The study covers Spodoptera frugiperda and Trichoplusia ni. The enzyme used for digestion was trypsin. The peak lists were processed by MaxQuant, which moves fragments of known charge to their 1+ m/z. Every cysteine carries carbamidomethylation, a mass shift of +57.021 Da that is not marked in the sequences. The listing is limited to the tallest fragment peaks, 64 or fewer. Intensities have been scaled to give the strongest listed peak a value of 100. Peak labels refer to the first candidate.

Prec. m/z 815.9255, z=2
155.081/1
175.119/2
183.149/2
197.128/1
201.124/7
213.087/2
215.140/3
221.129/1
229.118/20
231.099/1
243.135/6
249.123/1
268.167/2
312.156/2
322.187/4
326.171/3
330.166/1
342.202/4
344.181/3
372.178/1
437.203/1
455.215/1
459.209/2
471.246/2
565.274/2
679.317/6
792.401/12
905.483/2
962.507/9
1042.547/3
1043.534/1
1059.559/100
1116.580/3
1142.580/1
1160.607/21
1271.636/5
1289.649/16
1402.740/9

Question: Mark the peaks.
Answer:
ion	m/z
y1 +R	175.119
y2 +F	322.187
y5 +GGE	565.274
y6 +N	679.317
y7 +L	792.401
y8 +I	905.483
y9 +G	962.507
y10 +P	1059.559
y11 +T	1160.607
y12 +E	1289.649
y13 +I	1402.740
b2 +VE	229.118
b3 +I	342.202
b4 +E	471.246
y12-18	1271.636
a2	201.124
int PG	155.081
int ET-18	213.087
int EI-28	215.140
int ET	231.099
int EI	243.135
int PGI	268.167
int IET-18	326.171
int IET	344.181
int EIE	372.178

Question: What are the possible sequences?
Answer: VEIETPGILNGGEFR [almost certain, 99%]

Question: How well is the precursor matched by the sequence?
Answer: Calculation gives m/z 815.9254, hence an error of +0.1 ppm.

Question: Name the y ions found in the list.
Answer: y1, y2, y5, y6, y7, y8, y9, y10, y11, y12 and y13.

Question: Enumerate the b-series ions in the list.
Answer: b2, b3 and b4.

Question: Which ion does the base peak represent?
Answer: At m/z 1059.559 the ion is y10, which denotes the last 10 residues (PGILNGGEFR), charge 1+.